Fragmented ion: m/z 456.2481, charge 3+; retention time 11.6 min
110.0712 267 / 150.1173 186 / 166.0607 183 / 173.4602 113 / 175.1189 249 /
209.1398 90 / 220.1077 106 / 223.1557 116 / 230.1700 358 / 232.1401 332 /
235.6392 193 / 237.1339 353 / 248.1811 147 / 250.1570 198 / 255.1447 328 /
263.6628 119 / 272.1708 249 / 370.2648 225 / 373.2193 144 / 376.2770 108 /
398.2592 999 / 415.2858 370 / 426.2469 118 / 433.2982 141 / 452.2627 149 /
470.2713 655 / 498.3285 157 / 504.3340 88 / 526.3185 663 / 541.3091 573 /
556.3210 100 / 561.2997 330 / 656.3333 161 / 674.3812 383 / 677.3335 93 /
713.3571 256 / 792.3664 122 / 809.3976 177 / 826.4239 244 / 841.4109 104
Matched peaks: b2 398.26, b3 526.32, y4 470.27, y5 541.31, cleaved tag 230.17, y2-NH3 255.14, y7 713.36, y1 175.12, y2 272.17, b6 826.42, a2 370.26, y4 2+ 235.64, b6-NH3 809.40, y6 656.33, a3 498.33, y4-H2O 452.26, y3 373.22, y8 841.41
Shortlist:
- (+229.16)-PAQQGDAPTPR (99%)
PTMs: a TMT 6/10/11-plex tag on the N-terminus; Mass error: +1.5 ppm; Share of listed intensity explained: 59%

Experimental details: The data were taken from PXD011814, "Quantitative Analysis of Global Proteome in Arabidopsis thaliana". This one is from Arabidopsis thaliana. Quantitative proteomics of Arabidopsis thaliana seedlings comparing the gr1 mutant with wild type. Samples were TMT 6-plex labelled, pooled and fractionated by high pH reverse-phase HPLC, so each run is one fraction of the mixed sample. Digestion enzyme: trypsin. Acquisition details: instrument Q Exactive, fragmentation HCD.